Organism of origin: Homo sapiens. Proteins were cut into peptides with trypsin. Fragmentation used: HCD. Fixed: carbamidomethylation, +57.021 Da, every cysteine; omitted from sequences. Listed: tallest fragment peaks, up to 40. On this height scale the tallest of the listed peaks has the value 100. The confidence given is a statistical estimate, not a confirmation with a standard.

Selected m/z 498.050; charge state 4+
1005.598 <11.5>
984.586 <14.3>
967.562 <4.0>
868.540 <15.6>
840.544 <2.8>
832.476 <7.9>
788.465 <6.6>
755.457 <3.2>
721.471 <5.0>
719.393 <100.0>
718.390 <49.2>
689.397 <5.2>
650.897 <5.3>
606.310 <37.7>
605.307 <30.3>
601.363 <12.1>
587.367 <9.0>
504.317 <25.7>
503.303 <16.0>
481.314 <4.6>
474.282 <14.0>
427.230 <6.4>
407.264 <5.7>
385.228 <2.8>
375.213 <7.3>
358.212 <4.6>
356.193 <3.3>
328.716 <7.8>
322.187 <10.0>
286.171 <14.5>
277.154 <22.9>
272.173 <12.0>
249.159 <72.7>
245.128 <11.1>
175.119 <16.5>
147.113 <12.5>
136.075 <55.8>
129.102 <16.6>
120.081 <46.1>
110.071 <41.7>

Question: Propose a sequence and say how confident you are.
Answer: {"FARVPLALHPVVGQPFLK": 0.99}

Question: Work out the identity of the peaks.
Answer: 110.071 imm(H), 120.081 imm(F), 129.102 y1-H2O, 147.113 y1, 286.171 b5++, 322.187 int ALH, 358.212 int PFL, 375.213 b3, 407.264 y3, 474.282 b4, 503.303 b9++, 504.317 y4, 601.363 b11++, 650.897 b12++, 689.397 y6, 755.457 b7, 788.465 y7, 840.544 a8, 868.540 b8, 967.562 y9-NH3, 984.586 y9, 1005.598 b9